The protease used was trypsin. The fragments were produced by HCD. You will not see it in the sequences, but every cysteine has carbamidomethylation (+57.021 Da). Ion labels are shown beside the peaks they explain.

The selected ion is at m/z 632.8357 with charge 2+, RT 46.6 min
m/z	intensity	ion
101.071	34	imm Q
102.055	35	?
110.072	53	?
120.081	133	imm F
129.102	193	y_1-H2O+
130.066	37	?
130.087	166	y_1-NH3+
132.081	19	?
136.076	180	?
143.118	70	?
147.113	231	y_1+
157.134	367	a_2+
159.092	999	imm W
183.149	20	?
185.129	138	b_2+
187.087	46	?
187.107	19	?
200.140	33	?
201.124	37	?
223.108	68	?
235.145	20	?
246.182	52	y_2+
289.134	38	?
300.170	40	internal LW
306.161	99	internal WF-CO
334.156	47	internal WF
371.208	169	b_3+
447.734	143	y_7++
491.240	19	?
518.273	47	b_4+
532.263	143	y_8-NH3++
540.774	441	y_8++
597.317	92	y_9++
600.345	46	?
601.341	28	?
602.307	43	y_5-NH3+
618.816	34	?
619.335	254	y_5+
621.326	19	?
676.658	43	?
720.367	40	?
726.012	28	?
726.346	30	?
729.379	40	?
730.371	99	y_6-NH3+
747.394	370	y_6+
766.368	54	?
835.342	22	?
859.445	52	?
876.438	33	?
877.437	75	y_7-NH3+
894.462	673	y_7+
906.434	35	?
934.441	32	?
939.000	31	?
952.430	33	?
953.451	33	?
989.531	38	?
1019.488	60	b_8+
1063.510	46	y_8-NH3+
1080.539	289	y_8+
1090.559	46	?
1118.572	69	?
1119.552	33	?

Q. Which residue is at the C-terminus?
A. Lysine, i.e. K.

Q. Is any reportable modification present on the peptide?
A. The answer is no.

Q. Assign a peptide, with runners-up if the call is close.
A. ALWFQGRCVK
Confidence: firm, 99%
Next best: none found

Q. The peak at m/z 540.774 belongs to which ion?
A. The ion observed at m/z 540.774 is y_8++. It represents the last 8 residues (WFQGRCVK), charge 2+.

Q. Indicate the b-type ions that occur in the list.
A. b2, b3, b4 and b8.